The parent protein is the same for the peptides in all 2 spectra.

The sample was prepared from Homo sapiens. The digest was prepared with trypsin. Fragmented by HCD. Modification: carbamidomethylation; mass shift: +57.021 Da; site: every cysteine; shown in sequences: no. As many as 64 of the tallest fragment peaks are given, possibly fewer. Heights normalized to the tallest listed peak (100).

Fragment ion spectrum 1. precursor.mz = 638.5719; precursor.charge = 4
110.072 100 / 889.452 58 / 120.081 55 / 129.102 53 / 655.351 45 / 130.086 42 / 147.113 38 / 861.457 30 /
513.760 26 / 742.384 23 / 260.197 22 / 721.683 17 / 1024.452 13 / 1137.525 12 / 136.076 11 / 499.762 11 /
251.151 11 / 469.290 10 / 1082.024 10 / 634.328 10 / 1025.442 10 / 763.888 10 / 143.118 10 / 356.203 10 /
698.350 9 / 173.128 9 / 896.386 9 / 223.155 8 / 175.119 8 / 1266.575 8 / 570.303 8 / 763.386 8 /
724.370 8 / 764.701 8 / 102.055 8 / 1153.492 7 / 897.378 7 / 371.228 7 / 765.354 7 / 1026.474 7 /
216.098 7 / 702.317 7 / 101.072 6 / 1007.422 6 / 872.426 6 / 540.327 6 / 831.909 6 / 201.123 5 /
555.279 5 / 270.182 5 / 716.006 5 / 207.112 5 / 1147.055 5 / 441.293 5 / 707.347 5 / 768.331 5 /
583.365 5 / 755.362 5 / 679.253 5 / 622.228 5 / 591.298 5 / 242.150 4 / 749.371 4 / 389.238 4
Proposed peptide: RAQLADSFHLQQFFRDSDELK
Probability correct: 99%
Annotated peaks:
Imm-Q	101.072
Imm-E	102.055
Imm-H	110.072
Imm-F	120.081
y1-H2O	129.102
y1-NH3	130.086
y1	147.113
int. HL-CO	223.155
int. QL	242.150
int. HL	251.151
y2	260.197
b3	356.203
y3-H2O	371.228
y3	389.238
a4	441.293
b4	469.290
b9++	513.760
b5	540.327
b10++	570.303
y5	591.298
b11++	634.328
b6	655.351
b12++	698.350
b18+++	721.683
b7-H2O	724.370
b7	742.384
y12++	763.386
y12++ M+1	763.888
b19+++	764.701
y13++	831.909
a8	861.457
b8-NH3	872.426
b8	889.452
b18++	1082.024
b19-H2O++	1137.525

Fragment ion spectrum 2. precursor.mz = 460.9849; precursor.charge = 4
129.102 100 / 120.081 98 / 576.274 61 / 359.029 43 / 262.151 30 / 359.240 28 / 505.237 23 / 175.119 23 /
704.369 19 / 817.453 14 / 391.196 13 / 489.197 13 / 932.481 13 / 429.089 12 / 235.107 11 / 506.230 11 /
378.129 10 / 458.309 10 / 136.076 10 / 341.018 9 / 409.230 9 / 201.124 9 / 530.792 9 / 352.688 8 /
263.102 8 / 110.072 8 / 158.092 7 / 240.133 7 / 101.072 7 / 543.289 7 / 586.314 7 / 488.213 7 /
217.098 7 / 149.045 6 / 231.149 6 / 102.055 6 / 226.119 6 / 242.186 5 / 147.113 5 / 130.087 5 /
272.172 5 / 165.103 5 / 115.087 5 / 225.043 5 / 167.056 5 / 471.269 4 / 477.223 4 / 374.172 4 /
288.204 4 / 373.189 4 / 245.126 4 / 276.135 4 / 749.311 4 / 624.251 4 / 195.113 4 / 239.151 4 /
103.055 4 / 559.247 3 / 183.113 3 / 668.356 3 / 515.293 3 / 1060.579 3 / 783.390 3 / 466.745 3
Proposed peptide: KFDDFQKDLKANESR
Probability correct: 99%
Annotated peaks:
Imm-Q	101.072
Imm-E	102.055
Imm-F	120.081
y1-NH3	158.092
y1	175.119
int. FD-CO	235.107
int. LK	242.186
y2-NH3	245.126
y2	262.151
int. FD	263.102
int. FQ	276.135
y6++	352.688
b3-H2O	373.189
b3-NH3	374.172
int. FDD	378.129
b3	391.196
y7++	409.230
y8++	466.745
b4-H2O	488.213
b4-NH3	489.197
y4	505.237
b4	506.230
y9++	530.792
y5-NH3	559.247
y5	576.274
y10-NH3++	586.314
y11++	668.356
y6	704.369
y13++	783.390
y7	817.453
y8	932.481
y9	1060.579

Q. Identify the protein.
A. Spectrin alpha chain, non-erythrocytic 1 (SPTAN1, Q13813).